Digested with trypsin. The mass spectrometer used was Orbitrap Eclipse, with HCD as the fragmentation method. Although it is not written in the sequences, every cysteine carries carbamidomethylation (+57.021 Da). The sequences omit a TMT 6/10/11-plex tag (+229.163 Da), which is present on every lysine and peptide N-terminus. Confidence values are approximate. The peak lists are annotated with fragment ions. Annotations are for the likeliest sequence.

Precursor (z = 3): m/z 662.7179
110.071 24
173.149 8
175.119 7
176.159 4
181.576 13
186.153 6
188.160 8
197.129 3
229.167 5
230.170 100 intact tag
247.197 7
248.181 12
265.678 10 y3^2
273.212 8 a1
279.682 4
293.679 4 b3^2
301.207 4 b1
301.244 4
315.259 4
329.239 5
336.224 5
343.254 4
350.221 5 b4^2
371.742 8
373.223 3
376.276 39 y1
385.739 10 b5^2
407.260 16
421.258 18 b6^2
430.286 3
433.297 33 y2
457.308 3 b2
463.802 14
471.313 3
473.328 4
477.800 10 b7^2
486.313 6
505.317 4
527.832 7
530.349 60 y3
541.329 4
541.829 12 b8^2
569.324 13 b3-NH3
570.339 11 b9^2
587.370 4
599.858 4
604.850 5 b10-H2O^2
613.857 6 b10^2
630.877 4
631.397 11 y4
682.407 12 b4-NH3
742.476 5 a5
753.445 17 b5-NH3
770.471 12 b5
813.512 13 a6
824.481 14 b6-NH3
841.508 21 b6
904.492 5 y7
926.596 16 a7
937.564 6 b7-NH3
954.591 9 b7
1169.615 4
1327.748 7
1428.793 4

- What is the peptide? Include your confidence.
  ARELAALQGSETPGK
Confidence: very high, 99%
Next best: n/a

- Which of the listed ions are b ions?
  b1, b2, b3, b4, b5, b6, b7, b8, b9 and b10.

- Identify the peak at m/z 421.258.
  It is b6^2 at m/z 421.258: the first 6 residues (ARELAA), charge 2+.

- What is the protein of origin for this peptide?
  Muscarinic acetylcholine receptor M1 (Chrm1, P12657), residues 219 to 233.

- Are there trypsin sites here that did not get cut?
  1 in total, after R2.